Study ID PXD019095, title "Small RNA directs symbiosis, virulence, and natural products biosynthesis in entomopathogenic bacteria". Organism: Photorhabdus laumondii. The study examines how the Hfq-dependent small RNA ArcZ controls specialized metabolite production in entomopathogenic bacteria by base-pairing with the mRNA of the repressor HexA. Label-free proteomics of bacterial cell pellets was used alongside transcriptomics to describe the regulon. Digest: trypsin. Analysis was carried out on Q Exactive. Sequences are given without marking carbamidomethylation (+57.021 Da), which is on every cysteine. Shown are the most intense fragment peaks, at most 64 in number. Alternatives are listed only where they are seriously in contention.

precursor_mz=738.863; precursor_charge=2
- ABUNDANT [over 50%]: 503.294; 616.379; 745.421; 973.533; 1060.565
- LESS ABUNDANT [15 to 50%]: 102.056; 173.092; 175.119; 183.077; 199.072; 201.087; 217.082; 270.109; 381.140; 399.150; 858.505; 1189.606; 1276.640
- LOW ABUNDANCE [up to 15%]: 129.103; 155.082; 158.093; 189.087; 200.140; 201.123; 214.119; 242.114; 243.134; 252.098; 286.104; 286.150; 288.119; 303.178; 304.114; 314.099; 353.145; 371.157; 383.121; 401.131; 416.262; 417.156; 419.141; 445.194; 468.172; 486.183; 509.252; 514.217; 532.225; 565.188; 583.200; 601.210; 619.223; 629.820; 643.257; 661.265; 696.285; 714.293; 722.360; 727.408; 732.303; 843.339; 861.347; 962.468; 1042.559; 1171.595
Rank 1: EASESDIEISLQR
Confidence: firm
Chemical formula: C60H101N17O26
Theoretical neutral mass: 1475.7104 Da
Matched intensity: 86%
Source protein: Succinate dehydrogenase flavoprotein subunit (sdhA, A0A6L9JG92)
Residues: 431-443
Observed mass: 1475.711 Da
Peak identities:
175.119  y1
303.178  y2
416.262  y3
503.294  y4
616.379  y5
745.421  y6
858.505  y7
973.533  y8
1060.565  y9
1189.606  y10
1276.640  y11
201.087  b2
288.119  b3
619.223  b6
732.303  b7
861.347  b8
158.093  y1-NH3
286.150  y2-NH3
727.408  y6-H2O
1042.559  y9-H2O
1171.595  y10-H2O
629.820  y11-H2O(2+)
183.077  b2-H2O
270.109  b3-H2O
399.150  b4-H2O
486.183  b5-H2O
601.210  b6-H2O
714.293  b7-H2O
843.339  b8-H2O
102.056  a1
173.092  a2
189.087  int(SE-CO)
199.072  int(SE-H2O)
201.123  int(IS)
217.082  int(SE)
243.134  int(IE)
286.104  int(SES-H2O)
304.114  int(SES)
419.141  int(SESD)
445.194  int(ESDI)